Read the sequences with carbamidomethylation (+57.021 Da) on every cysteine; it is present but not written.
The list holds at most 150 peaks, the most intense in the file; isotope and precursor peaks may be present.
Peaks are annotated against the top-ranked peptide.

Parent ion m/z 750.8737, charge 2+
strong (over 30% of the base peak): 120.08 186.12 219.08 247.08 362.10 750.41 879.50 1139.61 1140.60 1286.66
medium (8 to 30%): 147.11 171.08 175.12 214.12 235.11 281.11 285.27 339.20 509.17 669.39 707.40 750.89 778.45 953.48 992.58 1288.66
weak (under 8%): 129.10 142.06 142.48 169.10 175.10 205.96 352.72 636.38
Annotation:
- y1+, 147.11
- y6+, 707.40
- y7+, 778.45
- y8+, 879.50
- y9+, 992.58
- b2+, 247.08
- b3+, 362.10
- b4+, 509.17
- y1-H2O+, 129.10
- a2+, 219.08
- imm(F), 120.08
Best match: DMDFITAAQFLTK, near certain
Mods: none
Theoretical neutral mass: 1499.7330 Da
Backbone bonds with an ion: 7 of 12

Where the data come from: The study's record names Spodoptera frugiperda and Trichoplusia ni. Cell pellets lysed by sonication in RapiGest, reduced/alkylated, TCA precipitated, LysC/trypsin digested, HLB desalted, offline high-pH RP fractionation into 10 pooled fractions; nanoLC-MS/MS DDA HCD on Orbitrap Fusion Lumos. The sample: strain: High Five; material: cells; extract: tryptic peptides, high pH reversed-phase prefractionated; method: MaxQuant Andromeda peak list, HCD FTMS. Digestion enzyme: trypsin. The software merged each recognised isotope cluster into one peak at charge 1.